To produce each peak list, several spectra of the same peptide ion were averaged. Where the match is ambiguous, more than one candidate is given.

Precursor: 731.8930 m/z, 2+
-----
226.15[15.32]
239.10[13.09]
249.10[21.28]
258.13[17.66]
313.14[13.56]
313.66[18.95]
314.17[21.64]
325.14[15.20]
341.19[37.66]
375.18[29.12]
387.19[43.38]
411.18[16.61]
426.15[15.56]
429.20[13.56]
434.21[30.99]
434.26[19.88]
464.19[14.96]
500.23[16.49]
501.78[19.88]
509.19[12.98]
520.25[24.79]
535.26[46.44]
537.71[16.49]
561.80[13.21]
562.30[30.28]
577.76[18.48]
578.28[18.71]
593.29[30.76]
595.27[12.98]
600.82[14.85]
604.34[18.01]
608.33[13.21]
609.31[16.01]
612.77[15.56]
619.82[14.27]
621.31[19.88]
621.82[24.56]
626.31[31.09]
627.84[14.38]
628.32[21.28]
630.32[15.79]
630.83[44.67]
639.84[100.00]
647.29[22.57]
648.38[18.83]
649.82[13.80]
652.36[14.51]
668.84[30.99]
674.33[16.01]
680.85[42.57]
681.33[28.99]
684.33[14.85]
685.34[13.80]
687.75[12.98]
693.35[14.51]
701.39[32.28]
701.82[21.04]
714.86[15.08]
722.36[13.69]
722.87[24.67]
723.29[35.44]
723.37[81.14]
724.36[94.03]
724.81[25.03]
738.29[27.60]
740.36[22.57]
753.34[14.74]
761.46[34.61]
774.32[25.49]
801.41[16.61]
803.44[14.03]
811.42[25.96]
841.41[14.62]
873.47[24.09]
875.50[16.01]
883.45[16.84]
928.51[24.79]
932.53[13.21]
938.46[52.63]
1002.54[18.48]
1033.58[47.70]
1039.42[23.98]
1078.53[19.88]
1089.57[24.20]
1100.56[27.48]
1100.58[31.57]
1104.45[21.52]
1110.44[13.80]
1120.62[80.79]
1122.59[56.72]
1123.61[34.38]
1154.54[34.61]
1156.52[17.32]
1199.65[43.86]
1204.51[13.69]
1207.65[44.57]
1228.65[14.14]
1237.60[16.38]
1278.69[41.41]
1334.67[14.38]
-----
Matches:
- KPDPTIYITASEK (confidence 0.99)
Molecular formula: C66H107N15O22; Matched intensity: 20%; Bond coverage: 8 of 12; Order not shown by the fragments: P4-I6, S11-K13
Peak annotations:
ion	m/z
b2	226.15
y2-H2O	258.13
b3	341.19
y4	434.21
y5	535.26
y10++	561.80
y6-H2O	630.32
y6	648.38
b12-H2O++	649.82
b6	652.36
precursor-H2O++	722.87
precursor-NH3++	723.37
y7	811.42
b8	928.51
b10	1100.58
y10	1122.59
y11	1237.60
y12	1334.67

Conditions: The sample comes from Zea mays. Fragmentation = CID.